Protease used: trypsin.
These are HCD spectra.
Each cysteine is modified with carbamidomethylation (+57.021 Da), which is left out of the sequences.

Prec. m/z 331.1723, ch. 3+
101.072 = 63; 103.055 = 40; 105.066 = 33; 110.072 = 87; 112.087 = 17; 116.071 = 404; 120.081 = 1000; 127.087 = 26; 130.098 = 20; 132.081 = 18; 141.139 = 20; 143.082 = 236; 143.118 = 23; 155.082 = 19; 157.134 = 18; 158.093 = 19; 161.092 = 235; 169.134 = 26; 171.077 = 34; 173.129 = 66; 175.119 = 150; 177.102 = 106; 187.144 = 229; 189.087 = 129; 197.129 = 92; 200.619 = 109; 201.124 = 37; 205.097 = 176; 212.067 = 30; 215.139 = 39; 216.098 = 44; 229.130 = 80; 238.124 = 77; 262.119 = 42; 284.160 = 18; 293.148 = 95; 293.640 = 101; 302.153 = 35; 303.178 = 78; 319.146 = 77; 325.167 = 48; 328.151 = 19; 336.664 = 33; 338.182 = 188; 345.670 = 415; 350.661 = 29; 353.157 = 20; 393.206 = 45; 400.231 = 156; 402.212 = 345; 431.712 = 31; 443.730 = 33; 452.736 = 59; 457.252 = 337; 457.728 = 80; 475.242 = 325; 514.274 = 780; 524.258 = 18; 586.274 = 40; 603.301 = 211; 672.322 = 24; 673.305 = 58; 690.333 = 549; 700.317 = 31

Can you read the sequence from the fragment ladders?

From precursor m/z 331.1723 and charge 3+, the neutral mass comes to 990.495 Da.

With water plus a proton (19.018) as the starting point, the y ladder from the C-terminus reads:
y1 175.119: +156.101 = R
y2 338.182: +163.063 = Y
y3 475.242: +137.060 = H
y4 603.301: +128.059 = Q
y5 690.333: +87.032 = S
Subtract the last y ion from the whole peptide (MH+): 301.17 = a gap, not read here

Partial sequence: [gap 301.17]SQHYR.

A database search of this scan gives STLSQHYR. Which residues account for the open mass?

301.17 = STL (calculated 301.164)
The peptide's calculated mass is 990.488 Da.

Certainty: highly likely
Matched peaks: 175.119: y1+; 338.182: y2+; 475.242: y3+; 238.124: y3++; 603.301: y4+; 302.153: y4++; 690.333: y5+; 345.670: y5++; 402.212: y6++; 452.736: y7++; 189.087: b2+; 158.093: y1-NH3+; 586.274: y4-NH3+; 293.640: y4-NH3++; 672.322: y5-H2O+; 673.305: y5-NH3+; 336.664: y5-H2O++; 393.206: y6-H2O++; 443.730: y7-H2O++; 171.077: b2-H2O+; 284.160: b3-H2O+; 161.092: a2+; 325.167: prec-H2O+++; 173.129: internal LS-CO; 187.144: internal TL-CO; 197.129: internal TL-H2O; 201.124: internal LS; 215.139: internal TL; 216.098: internal SQ; 353.157: internal SQH; 101.072: imm. Q; 110.072: imm. H; 112.087: imm. R-NH3